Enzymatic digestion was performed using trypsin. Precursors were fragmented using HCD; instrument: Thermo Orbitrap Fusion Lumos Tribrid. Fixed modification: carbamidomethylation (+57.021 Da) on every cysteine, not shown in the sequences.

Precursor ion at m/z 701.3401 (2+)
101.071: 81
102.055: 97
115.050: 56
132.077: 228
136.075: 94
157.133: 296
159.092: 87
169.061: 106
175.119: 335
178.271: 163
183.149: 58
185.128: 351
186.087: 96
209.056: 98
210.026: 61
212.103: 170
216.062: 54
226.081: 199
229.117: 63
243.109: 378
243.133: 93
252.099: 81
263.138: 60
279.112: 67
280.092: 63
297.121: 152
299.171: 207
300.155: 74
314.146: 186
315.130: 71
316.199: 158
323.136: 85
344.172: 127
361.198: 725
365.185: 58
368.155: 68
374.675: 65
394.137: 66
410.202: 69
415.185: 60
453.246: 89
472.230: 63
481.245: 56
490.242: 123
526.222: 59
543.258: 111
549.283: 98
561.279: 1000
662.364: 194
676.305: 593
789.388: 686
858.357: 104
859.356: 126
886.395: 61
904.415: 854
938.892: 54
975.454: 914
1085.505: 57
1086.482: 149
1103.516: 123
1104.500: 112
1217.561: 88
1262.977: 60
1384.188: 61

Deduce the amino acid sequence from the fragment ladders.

The precursor m/z of 701.3401 at charge 2+ translates to a neutral mass of 1400.666 Da.

y series, read from the C-terminus, beginning at water plus a proton (19.018):
y1 175.119: +156.101 = R
y2 361.198: +186.079 = W
y3 490.242: +129.044 = E
y4 561.279: +71.037 = A
y5 676.305: +115.026 = D
y6 789.388: +113.083 = L/I
y7 904.415: +115.027 = D
y8 975.454: +71.039 = A
y9 1103.516: +128.062 = Q
y10 1217.561: +114.045 = N
Step from the final y ion to the whole peptide (MH+): 184.11 = tentatively A + L/I, order unknown

Reading the b ions from the N-terminus, with a proton (1.007) as the start:
b2 185.128: +184.121 = tentatively A + L/I, order unknown
b3 299.171: +114.043 = N

Reading, N- to C-terminus: [gap 184.121]NQADLDAEWR (unresolved stretches are given as masses). I and L are not distinguished.

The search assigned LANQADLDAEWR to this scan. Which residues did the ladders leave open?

184.121: LA, 184.121 by calculation
Peptide mass: 1400.668 Da (calculated).

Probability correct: 0.99
Peak labels:
101.071,immonium Q
102.055,immonium E
157.133,a2
159.092,immonium W
175.119,y1
185.128,b2
186.087,internal-AN
229.117,internal-DL
243.109,internal-NQ
299.171,b3
300.155,internal-ADL
314.146,internal-ANQ
315.130,internal-QAD
344.172,y2-NH3
361.198,y2
410.202,b4-NH3
415.185,internal-ADLD
472.230,y3-H2O
481.245,b5-NH3
490.242,y3
561.279,y4
676.305,y5
789.388,y6
904.415,y7
975.454,y8
1085.505,y9-H2O
1086.482,y9-NH3
1103.516,y9
1217.561,y10